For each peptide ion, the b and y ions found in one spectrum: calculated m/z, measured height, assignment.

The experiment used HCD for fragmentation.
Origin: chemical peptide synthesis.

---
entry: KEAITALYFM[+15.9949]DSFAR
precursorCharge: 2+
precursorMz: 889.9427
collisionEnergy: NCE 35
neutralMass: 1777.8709
peaks:
  175.119: 36  # y1
  246.156: 6  # y2
  258.145: 42  # b2
  329.182: 45  # b3
  393.224: 9  # y3
  442.266: 30  # b4
  480.257: 100  # y4
  543.314: 11  # b5
  595.283: 18  # y5
  614.351: 21  # b6
  727.435: 16  # b7
  742.319: 8  # y6
  889.387: 49  # y7
  1037.567: 3  # b9
  1052.451: 38  # y8
  1165.535: 20  # y9
  1236.572: 20  # y10
  1337.620: 26  # y11
  1521.741: 3  # y13

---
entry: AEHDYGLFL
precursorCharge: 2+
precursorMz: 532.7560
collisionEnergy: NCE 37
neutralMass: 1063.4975
peaks:
  132.102: 71  # y1
  201.087: 3  # b2
  279.170: 56  # y2
  338.146: 26  # b3
  453.173: 49  # b4
  616.236: 19  # b5
  673.258: 100  # b6
  786.342: 56  # b7
  933.410: 4  # b8

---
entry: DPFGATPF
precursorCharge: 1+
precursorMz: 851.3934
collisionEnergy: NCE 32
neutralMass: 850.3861
peaks:
  166.086: 3  # y1
  213.087: 24  # b2
  263.139: 100  # y2
  360.155: 29  # b3
  364.187: 35  # y3
  417.177: 49  # b4
  488.214: 100  # b5
  589.262: 84  # b6
  736.366: 1  # y7

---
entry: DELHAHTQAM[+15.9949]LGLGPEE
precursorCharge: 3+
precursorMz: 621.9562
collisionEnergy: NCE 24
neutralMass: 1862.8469
peaks:
  148.060: 50  # y1
  245.077: 3  # b2
  277.103: 5  # y2
  374.156: 30  # y3
  431.177: 19  # y4
  495.220: 1  # b4
  502.233: 6  # b9^2
  544.261: 2  # y5
  575.751: 23  # b10^2
  601.283: 3  # y6
  632.293: 17  # b11^2
  660.804: 90  # b12^2
  714.367: 3  # y7
  717.346: 35  # b13^2
  745.856: 100  # b14^2
  794.383: 5  # b15^2
  858.904: 30  # b16^2
  932.422: 3  # b8
  1150.495: 3  # b10
  1433.684: 2  # b13

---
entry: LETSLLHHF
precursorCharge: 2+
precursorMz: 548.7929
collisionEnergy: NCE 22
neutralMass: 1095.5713
peaks:
  166.086: 30  # y1
  243.134: 72  # b2
  303.145: 11  # y2
  344.182: 12  # b3
  427.730: 48  # y7^2
  431.214: 4  # b4
  440.204: 13  # y3
  466.253: 15  # b8^2
  492.251: 14  # y8^2
  544.298: 5  # b5
  553.288: 19  # y4
  666.372: 9  # y5
  753.404: 22  # y6
  794.441: 5  # b7
  854.452: 100  # y7
  931.500: 10  # b8
  983.495: 12  # y8

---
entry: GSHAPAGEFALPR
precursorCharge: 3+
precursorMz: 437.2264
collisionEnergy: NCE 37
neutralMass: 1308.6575
peaks:
  175.119: 36  # y1
  272.172: 56  # y2
  282.120: 51  # b3
  353.157: 51  # b4
  354.159: 6  # b8^2
  385.256: 45  # y3
  450.210: 3  # b5
  456.293: 100  # y4
  521.247: 7  # b6
  578.268: 11  # b7
  603.361: 51  # y5
  707.311: 16  # b8
  732.404: 1  # y6
  789.425: 3  # y7
  854.379: 2  # b9

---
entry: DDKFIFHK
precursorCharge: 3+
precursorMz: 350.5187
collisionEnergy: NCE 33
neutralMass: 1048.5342
peaks:
  142.589: 7  # y2^2
  147.113: 100  # y1
  216.124: 17  # y3^2
  231.061: 9  # b2
  284.172: 95  # y2
  346.200: 14  # y5^2
  359.156: 25  # b3
  410.247: 11  # y6^2
  431.240: 85  # y3
  467.761: 4  # y7^2
  506.225: 66  # b4
  544.324: 25  # y4
  619.309: 5  # b5
  691.393: 25  # y5

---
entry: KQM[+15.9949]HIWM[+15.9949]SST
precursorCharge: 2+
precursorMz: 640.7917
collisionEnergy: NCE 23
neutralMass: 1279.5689
peaks:
  120.066: 6  # y1
  207.098: 11  # y2
  294.130: 10  # y3
  404.196: 8  # b3
  420.713: 10  # b6^2
  441.165: 23  # y4
  494.231: 76  # b7^2
  537.747: 59  # b8^2
  541.255: 15  # b4
  581.263: 100  # b9^2
  627.244: 40  # y5
  654.339: 64  # b5
  740.328: 6  # y6
  840.419: 29  # b6
  877.387: 9  # y7
  987.454: 16  # b7
  1024.423: 6  # y8

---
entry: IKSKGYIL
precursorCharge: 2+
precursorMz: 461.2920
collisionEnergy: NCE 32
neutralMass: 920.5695
peaks:
  132.102: 58  # y1
  242.186: 19  # b2
  245.186: 19  # y2
  329.218: 5  # b3
  339.203: 12  # b6^2
  395.745: 12  # b7^2
  404.750: 24  # y7^2
  457.313: 6  # b4
  514.335: 4  # b5
  593.366: 9  # y5
  677.398: 96  # b6
  680.398: 100  # y6
  790.482: 38  # b7
  808.493: 75  # y7